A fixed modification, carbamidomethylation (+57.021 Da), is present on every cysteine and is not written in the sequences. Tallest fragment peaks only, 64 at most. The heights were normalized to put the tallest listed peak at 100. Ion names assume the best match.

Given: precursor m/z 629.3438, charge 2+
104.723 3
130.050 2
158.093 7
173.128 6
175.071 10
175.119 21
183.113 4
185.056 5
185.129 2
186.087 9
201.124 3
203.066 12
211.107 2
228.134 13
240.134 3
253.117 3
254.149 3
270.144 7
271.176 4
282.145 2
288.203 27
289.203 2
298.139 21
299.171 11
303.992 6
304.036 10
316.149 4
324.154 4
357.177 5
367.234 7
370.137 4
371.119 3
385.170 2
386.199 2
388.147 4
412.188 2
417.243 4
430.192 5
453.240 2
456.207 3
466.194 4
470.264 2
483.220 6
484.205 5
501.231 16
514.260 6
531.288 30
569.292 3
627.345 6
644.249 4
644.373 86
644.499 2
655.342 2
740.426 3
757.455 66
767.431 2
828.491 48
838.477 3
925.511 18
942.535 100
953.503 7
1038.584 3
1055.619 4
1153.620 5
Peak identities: 158.093 is y1-NH3, 173.128 is int. SI-CO, 175.071 is a2, 175.119 is y1, 183.113 is int. SI-H2O, 185.056 is b2-H2O, 185.129 is int. AI, 186.087 is int. NA, 201.124 is int. SI, 203.066 is b2, 228.134 is int. IN, 271.176 is y2-NH3, 288.203 is y2, 298.139 is b3-H2O, 299.171 is int. INA, 316.149 is b3, 357.177 is int. LNE, 417.243 is y3, 430.192 is b4, 470.264 is int. ILNE, 483.220 is b5-H2O, 484.205 is b5-NH3, 501.231 is b5, 514.260 is y4-NH3, 531.288 is y4, 627.345 is y5-NH3, 644.373 is y5, 740.426 is y6-NH3, 757.455 is y6, 828.491 is y7, 925.511 is y8-NH3, 942.535 is y8, 1038.584 is y9-NH3, 1055.619 is y9
What it could be:
- DSINAILNEIR | 0.99
Mods: none
Share of listed intensity explained: 84%
Backbone bonds with an ion: 9 of 10
Residues whose order the peaks leave open: D1-S2

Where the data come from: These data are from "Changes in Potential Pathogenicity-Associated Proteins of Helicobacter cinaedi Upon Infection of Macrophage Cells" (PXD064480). The analysed material came from Helicobacter cinaedi CCUG 18818 = ATCC BAA-847. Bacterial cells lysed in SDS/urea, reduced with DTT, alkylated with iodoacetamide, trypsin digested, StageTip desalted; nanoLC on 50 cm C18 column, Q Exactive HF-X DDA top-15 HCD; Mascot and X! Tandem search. Sample details: strain: ATCC BAA-847. Protease for the digest: trypsin.